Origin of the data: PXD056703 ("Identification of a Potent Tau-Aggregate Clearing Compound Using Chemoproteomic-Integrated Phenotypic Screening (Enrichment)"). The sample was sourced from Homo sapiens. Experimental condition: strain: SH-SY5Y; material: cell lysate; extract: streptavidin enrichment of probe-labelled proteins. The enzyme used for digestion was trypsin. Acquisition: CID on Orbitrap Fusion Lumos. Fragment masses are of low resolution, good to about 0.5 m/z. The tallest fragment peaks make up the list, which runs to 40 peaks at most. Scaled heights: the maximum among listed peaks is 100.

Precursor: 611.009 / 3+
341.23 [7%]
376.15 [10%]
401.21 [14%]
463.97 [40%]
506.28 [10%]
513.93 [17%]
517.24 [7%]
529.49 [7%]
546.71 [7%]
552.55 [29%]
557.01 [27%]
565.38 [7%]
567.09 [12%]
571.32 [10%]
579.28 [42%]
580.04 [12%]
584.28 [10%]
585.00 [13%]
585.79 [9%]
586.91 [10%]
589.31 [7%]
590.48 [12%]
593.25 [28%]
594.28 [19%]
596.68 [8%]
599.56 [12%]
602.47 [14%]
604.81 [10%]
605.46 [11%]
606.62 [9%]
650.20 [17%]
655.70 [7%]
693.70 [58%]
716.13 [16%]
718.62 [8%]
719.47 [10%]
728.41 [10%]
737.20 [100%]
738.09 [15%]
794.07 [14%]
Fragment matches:
b4-H2O+	341.23
y3+	401.21
y6++	463.97
y13+++	529.49
y8++	557.01
y10++	650.20
y11++	693.70
b13++	716.13
b8+	719.47
y12++	737.20
Candidate: TGSISSSVSVPAK(tmt)PER [0.90]
Backbone bonds with an ion: 7 of 15 | Protein: Zinc finger CCCH domain-containing protein 14 (ZC3H14, Q6PJT7) | Residues: 325-340 | Protein's organism: Homo sapiens | Measured neutral mass: 1830.005 Da